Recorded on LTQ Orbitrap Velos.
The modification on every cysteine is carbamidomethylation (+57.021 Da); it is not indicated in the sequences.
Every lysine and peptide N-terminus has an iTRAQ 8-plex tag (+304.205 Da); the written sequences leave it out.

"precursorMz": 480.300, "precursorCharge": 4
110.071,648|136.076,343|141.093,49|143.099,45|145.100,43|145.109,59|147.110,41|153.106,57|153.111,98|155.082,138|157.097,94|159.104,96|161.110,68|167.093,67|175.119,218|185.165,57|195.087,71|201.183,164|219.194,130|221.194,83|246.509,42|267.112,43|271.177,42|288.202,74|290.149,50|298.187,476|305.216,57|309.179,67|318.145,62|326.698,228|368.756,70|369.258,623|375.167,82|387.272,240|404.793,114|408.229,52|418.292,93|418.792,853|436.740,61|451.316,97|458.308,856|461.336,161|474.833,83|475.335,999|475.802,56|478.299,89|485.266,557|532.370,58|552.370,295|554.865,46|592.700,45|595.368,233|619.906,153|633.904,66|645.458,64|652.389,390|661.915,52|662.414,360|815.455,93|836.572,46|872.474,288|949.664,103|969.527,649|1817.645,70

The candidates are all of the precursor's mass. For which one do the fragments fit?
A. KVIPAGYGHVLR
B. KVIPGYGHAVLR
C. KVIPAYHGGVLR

Answer B: KVIPGYGHAVLR. Looking at matched b and y ions, we get 12 for A, 21 for B and 12 for C.

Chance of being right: 99%
Assignments:
110.071: imm H
136.076: imm Y
155.082: int PG
167.093: int GH-CO
175.119: y1
195.087: int GH
271.177: y2-NH3
288.202: y2
298.187: y5 2+
305.216: tag ion
318.145: int PGY
326.698: y6 2+
369.258: b1 2+
375.167: int PGYG
387.272: y3
408.229: y7 2+
418.792: b2 2+
436.740: y8 2+
458.308: y4
475.335: b3 2+
475.802: precursor-H2O 4+
485.266: y9 2+
552.370: b5 2+
595.368: y5
633.904: b6 2+
652.389: y6
662.414: b7 2+
815.455: y7
872.474: y8
949.664: b3
969.527: y9